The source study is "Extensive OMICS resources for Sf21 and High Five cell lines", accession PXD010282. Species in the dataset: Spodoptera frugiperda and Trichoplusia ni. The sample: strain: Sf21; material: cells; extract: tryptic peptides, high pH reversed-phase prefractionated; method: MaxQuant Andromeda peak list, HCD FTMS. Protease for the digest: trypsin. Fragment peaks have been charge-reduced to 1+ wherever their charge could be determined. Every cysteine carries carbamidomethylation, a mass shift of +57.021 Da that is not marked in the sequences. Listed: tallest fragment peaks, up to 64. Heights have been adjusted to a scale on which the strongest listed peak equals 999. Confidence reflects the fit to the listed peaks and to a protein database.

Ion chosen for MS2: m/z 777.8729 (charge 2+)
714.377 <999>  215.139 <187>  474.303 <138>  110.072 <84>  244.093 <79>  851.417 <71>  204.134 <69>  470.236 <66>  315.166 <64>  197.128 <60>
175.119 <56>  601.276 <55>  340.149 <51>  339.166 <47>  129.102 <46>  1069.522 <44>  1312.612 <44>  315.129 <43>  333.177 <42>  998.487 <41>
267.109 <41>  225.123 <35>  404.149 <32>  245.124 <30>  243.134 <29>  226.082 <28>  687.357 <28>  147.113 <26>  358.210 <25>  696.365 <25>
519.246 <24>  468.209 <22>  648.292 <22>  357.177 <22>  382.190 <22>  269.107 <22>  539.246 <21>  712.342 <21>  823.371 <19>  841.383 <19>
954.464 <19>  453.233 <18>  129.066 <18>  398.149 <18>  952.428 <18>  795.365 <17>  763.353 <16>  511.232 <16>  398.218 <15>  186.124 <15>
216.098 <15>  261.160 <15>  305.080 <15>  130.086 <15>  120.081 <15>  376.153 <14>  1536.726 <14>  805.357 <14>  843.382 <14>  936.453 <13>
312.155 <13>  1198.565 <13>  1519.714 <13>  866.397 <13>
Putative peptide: EINEAFHLMHEGK
Chance of being right: 99%
Modified residues: none
Elemental formula: C68H103N19O21S
Theoretical neutral mass: 1553.7297 Da
Error: +1.0 ppm
Intensity explained: 43%
Bonds covered: 11 of 12
Neutral mass: 1553.731 Da
Order not shown by the fragments: E1-I2
Fragment assignments: 147.113 y1 +K | 204.134 y2 +G | 333.177 y3 +E | 470.236 y4 +H | 601.276 y5 +M | 851.417 y7 +HL | 998.487 y8 +F | 1069.522 y9 +A | 1198.565 y10 +E | 1312.612 y11 +N | 243.134 b2 +EI | 357.177 b3 +N | 841.383 b7 | 954.464 b8 +L | 129.102 y1-H2O | 130.086 y1-NH3 | 186.124 y2-H2O | 315.166 y3-H2O | 648.292 y11-NH3++ | 225.123 b2-H2O | 339.166 b3-H2O | 340.149 b3-NH3 | 468.209 b4-H2O | 539.246 b5-H2O | 823.371 b7-H2O | 936.453 b8-H2O | 215.139 a2 | 315.129 NEA internal | 382.190 HLM internal | 398.149 MHE internal | 398.218 FHL internal | 511.232 LMHE internal | 519.246 HLMH internal | 110.072 imm H | 120.081 imm F